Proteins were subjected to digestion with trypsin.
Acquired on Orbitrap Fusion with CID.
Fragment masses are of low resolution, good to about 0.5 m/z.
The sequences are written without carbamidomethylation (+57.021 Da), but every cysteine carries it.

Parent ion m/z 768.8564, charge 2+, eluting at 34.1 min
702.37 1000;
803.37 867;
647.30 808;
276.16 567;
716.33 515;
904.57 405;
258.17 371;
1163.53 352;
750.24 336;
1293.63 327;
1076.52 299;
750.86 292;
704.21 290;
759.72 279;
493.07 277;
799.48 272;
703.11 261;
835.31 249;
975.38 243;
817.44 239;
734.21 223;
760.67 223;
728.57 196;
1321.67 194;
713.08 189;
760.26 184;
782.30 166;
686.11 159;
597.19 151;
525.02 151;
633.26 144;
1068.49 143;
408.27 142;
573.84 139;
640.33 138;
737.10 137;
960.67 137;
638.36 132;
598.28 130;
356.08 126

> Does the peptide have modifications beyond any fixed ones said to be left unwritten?
Negative.

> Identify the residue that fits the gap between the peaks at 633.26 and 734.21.
gap=100.95; residue=threonine (T); residue mass=101.05

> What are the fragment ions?
y6 = 702.37; y7 +T = 803.37; y8 +T = 904.57; y9 +A = 975.38; y10 +T = 1076.52; y11 +S = 1163.53; y13 +SA = 1321.67; b7 = 633.26; b8 +T = 734.21; b9 +T = 835.31; b4-H2O = 356.08; b9-H2O = 817.44; b8-H2O or y14-H2O²⁺ = 716.33; precursor-H2O²⁺ = 759.72

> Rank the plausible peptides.
- SQSASTATTPDDSLR: 99%

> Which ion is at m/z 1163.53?
That's y11 at m/z 1163.53, in other words the last 11 residues (STATTPDDSLR), charge 1+.